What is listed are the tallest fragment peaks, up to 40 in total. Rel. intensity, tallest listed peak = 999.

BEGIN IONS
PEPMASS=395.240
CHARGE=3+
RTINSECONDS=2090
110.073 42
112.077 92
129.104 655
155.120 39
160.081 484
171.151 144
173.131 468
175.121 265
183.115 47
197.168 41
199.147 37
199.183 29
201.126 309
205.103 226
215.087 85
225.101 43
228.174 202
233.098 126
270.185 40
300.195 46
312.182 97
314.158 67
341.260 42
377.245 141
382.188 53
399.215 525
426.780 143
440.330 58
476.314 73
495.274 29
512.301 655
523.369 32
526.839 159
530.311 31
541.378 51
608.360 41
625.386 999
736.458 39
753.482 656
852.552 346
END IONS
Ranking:
1. MTVVKLISHR 0.99
Mods: none; Calculated mass: 1182.6907 Da; Cleavages seen: 9 of 9; From protein: Urokinase-type plasminogen activator (PLAU, P00749); Organism: Homo sapiens
Marked peaks:
110.073,Imm-H
171.151,internal VV-CO
173.131,internal TV-CO
175.121,y1
183.115,internal TV-H2O
199.147,internal VV
201.126,internal TV
205.103,a2
215.087,b2-H2O
225.101,internal SH
228.174,internal VK
233.098,b2
300.195,internal TVV
312.182,y2
314.158,b3-H2O
341.260,internal VKL
377.245,y6++
382.188,y3-NH3
399.215,y3
426.780,y7++
440.330,internal VVKL
476.314,y8++
495.274,y4-NH3
512.301,y4
526.839,y9++
608.360,y5-NH3
625.386,y5
736.458,y6-NH3
753.482,y6
852.552,y7

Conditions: This one is from Homo sapiens. Protein digestion was performed with trypsin. Fragmentation method: HCD.